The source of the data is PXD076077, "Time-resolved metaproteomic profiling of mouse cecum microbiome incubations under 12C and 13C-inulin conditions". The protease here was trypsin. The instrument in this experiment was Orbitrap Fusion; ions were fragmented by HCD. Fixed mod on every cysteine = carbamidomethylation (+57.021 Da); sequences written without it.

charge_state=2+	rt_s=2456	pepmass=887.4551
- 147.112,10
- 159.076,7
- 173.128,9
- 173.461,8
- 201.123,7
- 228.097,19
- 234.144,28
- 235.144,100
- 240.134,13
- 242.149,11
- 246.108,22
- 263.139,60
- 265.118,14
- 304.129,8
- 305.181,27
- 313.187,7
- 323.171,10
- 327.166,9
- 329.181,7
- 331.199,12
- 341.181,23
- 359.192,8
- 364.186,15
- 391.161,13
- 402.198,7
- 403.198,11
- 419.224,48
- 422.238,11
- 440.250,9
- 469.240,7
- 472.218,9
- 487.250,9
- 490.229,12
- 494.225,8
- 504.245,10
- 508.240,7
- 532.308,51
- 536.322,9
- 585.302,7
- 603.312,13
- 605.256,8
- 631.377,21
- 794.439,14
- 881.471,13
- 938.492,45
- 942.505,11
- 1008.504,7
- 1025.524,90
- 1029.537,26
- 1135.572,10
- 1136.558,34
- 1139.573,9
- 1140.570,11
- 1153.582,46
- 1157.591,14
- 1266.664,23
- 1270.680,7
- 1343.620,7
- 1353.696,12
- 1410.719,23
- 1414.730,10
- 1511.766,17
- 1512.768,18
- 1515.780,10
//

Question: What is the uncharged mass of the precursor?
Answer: 1772.896 Da, where the mass equals 2 times (m/z − 1.00728).

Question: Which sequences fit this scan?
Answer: VYTGSLQSGSYVLNASK
Confidence in the match: high, 99%

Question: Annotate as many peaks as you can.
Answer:
mz,ion
147.112,y1
234.144,y2
305.181,y3
419.224,y4
532.308,y5
631.377,y6
794.439,y7
881.471,y8
938.492,y9
1025.524,y10
1153.582,y11
1266.664,y12
1353.696,y13
1410.719,y14
1511.766,y15
263.139,b2
364.186,b3
508.240,b5
402.198,y4-NH3
1008.504,y10-NH3
1135.572,y11-H2O
1136.558,y11-NH3
403.198,b4-H2O
490.229,b5-H2O
603.312,b6-H2O
235.144,a2
159.076,TG internal
173.128,SL-CO internal
201.123,SL internal
228.097,TGS-H2O internal
242.149,LQ internal
246.108,TGS internal
265.118,YT internal
329.181,SLQ internal
359.192,TGSL internal
1512.768,y15 isotope

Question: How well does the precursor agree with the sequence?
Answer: Error in ppm: +0.7 (calculated m/z 887.4545).

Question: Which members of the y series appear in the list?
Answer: y1, y2, y3, y4, y5, y6, y7, y8, y9, y10, y11, y12, y13, y14 and y15.